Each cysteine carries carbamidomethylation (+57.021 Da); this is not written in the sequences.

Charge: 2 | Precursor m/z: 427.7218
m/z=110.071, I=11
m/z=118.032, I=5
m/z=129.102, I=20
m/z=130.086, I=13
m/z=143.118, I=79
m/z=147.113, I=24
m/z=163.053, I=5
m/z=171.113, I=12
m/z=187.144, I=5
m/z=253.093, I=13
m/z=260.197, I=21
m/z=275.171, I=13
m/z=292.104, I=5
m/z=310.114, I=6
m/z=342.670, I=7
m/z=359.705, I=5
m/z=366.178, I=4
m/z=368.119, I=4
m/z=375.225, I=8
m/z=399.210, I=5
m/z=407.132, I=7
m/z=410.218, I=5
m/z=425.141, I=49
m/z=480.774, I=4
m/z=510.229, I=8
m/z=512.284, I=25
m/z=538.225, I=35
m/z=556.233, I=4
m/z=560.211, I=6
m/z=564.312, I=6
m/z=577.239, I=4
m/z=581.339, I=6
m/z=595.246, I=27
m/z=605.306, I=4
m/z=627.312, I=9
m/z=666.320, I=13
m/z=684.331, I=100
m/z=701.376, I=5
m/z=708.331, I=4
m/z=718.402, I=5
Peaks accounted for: immonium H 110.07; y1-H2O 129.10; y1-NH3 130.09; a2 143.12; y1 147.11; b2 171.11; internal-DH 253.09; y2 260.20; internal-GDH 310.11; y6++ 342.67; internal-HDL 366.18; internal-DHD 368.12; y3 375.23; y7++ 399.21; internal-GDHD 425.14; y4 512.28; b6-H2O 577.24; b6 595.25; y5 627.31; y6-H2O 666.32; y6 684.33; b7 708.33
Possible identities:
* GLGDHDLK [very strong, 99%]
PTMs: none
Precursor error: -0.4 ppm
Bond coverage: 7 of 7
Protein: Protein phosphatase 1H (Ppm1h, Q5M821)
Location: 390-397
Protein's organism: Rattus norvegicus
Precursor neutral mass: 853.429 Da
Stretches of unproven order: none

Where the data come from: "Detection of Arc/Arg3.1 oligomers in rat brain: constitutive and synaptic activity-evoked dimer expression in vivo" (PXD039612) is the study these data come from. The sample under study is from Rattus norvegicus. The protein sample was treated with trypsin for digestion. Tandem mass spectra were obtained on Orbitrap Exploris 480 by means of HCD fragmentation.